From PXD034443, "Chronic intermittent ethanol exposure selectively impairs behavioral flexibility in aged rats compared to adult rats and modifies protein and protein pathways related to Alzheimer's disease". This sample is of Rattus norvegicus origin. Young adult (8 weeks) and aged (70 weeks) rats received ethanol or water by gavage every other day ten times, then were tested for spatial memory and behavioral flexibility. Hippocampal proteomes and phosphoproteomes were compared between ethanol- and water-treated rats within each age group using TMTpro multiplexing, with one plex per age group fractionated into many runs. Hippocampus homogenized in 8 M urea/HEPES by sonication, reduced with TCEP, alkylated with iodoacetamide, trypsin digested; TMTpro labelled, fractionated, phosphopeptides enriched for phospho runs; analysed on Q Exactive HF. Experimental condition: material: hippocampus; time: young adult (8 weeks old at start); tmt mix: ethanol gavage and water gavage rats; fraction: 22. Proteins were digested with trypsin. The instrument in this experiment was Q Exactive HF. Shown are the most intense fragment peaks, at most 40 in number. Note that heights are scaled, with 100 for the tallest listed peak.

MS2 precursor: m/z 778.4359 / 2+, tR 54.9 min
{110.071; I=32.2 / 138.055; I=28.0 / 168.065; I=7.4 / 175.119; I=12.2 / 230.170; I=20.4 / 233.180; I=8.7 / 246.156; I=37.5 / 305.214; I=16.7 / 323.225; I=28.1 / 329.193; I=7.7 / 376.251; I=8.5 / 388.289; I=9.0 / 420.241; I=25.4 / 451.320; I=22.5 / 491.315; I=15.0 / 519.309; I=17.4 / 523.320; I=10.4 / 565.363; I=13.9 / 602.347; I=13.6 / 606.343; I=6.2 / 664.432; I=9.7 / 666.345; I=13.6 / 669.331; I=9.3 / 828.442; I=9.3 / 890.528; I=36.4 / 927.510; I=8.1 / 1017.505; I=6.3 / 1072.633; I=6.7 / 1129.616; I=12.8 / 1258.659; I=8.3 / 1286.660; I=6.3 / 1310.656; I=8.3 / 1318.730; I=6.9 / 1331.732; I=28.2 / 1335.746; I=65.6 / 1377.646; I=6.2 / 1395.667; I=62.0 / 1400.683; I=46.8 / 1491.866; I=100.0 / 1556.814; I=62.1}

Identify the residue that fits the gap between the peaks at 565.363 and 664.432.
That is a gap of 99.069, so it matches valine (V) (residue mass 99.068).

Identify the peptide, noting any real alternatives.
1) (tmtpro)-DVM(ox)PEVNK(tmtpro): firm, 99%

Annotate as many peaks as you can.
y1 = 451.320 | y2 = 565.363 | y3 = 664.432 | y5 = 890.528 | b1 = 420.241 | b2 = 519.309 | b3 = 666.345 | y7-CH4SO = 1072.633 | b3-CH4SO = 602.347 | b5-CH4SO = 828.442 | b6-CH4SO = 927.510 | a2 = 491.315 | whole tag = 305.214